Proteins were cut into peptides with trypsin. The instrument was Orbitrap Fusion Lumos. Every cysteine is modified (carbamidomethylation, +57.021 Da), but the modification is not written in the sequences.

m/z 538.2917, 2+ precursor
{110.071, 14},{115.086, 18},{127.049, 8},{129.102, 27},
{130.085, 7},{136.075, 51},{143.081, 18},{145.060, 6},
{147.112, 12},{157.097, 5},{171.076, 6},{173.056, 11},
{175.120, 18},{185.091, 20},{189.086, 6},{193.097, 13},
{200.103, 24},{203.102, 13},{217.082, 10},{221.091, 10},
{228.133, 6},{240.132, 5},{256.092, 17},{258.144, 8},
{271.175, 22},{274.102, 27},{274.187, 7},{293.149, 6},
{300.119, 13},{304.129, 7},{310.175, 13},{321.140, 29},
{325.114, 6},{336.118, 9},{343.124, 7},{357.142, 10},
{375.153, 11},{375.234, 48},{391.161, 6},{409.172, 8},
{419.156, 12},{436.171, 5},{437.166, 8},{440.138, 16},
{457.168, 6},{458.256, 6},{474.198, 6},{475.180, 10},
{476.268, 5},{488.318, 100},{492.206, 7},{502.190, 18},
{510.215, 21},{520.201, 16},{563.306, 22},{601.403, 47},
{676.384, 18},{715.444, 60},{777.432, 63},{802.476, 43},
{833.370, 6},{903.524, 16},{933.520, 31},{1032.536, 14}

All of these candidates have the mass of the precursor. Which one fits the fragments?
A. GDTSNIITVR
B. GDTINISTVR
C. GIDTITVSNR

GDTSNIITVR, listed as A.

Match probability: 0.99
Fragment assignments:
175.120  y1 +R
274.187  y2 +V
375.234  y3 +T
488.318  y4 +I
601.403  y5 +I
715.444  y6 +N
802.476  y7 +S
903.524  y8 +T
173.056  b2 +GD
274.102  b3 +T
475.180  b5 +SN
256.092  b3-18
343.124  b4-18
457.168  b5-18
145.060  a2